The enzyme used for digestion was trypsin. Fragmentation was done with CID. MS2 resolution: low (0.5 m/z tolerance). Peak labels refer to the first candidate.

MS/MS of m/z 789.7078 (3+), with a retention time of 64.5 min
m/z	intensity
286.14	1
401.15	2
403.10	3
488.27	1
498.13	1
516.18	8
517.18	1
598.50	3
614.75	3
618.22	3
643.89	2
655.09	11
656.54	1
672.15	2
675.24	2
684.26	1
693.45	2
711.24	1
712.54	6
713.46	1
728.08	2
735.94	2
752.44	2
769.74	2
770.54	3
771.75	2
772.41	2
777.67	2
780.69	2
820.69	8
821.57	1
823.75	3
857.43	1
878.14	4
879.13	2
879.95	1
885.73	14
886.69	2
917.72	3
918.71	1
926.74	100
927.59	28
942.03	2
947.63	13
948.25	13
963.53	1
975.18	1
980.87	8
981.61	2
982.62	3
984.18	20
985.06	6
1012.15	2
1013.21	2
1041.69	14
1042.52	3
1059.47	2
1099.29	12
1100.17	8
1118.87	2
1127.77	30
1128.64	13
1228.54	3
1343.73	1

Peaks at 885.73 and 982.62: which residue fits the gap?
That is a gap of 96.89, so it matches proline (P) (residue mass 97.05).

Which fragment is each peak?
885.73 = y7; 982.62 = y8 +P; 598.50 = y10(2+) +GR; 655.09 = y11(2+) +L; 712.54 = y12(2+) +D; 820.69 = y14(2+) +TD; 878.14 = y15(2+) +D; 926.74 = y16(2+) +P; 618.22 = y16(3+); 984.18 = y17(2+) +D; 1041.69 = y18(2+) +D; 1099.29 = y19(2+) +D; 1127.77 = y20(2+) +G; 516.18 = b5; 1059.47 = b10; 917.72 = y16-H2O(2+); 517.18 = b5 isotope; 886.69 = y7 isotope

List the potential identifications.
IGDDDPDTDDLGRPLYTYVAR
Match probability: 0.99